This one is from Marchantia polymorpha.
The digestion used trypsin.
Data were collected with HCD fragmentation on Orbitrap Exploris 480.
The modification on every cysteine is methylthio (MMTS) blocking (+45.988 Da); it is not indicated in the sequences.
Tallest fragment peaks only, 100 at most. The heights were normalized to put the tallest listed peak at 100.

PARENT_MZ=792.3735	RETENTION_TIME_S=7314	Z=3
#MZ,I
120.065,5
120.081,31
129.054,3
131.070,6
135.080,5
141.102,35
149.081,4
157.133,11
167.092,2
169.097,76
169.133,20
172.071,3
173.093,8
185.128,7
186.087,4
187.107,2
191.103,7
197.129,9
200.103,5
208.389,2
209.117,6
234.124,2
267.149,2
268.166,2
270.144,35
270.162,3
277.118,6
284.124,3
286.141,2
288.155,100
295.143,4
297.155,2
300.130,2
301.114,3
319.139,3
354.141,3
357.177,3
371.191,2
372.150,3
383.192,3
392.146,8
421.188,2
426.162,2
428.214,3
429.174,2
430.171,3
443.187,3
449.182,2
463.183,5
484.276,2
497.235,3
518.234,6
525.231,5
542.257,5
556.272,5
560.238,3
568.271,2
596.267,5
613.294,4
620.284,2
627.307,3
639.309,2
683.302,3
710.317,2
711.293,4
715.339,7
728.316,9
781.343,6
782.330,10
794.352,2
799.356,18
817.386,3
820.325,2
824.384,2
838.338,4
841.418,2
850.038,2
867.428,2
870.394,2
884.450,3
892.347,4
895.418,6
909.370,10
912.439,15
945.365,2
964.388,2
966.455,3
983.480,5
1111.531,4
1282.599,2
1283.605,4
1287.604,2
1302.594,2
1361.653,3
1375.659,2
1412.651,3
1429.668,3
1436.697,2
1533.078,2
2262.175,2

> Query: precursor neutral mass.
The neutral mass is 2374.099 Da, from (m/z − 1.00728) × 3.

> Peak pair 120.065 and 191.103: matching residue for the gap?
A residue mass of 71.037, that of alanine (A), matches the observed gap of 71.038.

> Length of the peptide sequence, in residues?
Peptide length = 24 residues.

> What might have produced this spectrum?
ALGDANADAIAQGNFFEDAPVPAT
Certainty: firm

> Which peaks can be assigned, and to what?
288.155 → y3
169.097 → int. AP
270.144 → y3-H2O
141.102 → int. AP-CO
120.081 → immonium F
169.133 → int. PV-CO
799.356 → b9
912.439 → b10
157.133 → a2
782.330 → b9-NH3
728.316 → b8
197.129 → int. PV
173.093 → y2-H2O
392.146 → int. FED
191.103 → y2
185.128 → b2
781.343 → b9-H2O
277.118 → int. FE
895.418 → b10-NH3
200.103 → int. AQ
463.183 → int. FEDA
542.257 → b6
983.480 → b11
596.267 → b7-NH3
120.065 → y1
525.231 → b6-NH3
711.293 → b8-NH3
613.294 → b7
186.087 → int. AN
1111.531 → b12
295.143 → int. FF
884.450 → a10
372.150 → int. DANA
357.177 → b4
966.455 → b11-NH3
172.071 → int. GN
319.139 → int. GNF
301.114 → int. DAN
383.192 → int. DAPV
428.214 → b5
284.124 → int. DAP
1429.668 → b15
1412.651 → b15-NH3
371.191 → int. ADAI
267.149 → int. FF-CO
286.141 → int. LGD
300.130 → int. QGN
1282.599 → b14
268.166 → int. APV
484.276 → y5

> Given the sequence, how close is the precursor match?
The m/z should be 792.3765 in theory, so the error is -3.8 ppm.

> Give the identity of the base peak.
The peak at m/z 288.155 is assigned to y3, which represents the last 3 residues (PAT), charge 1+.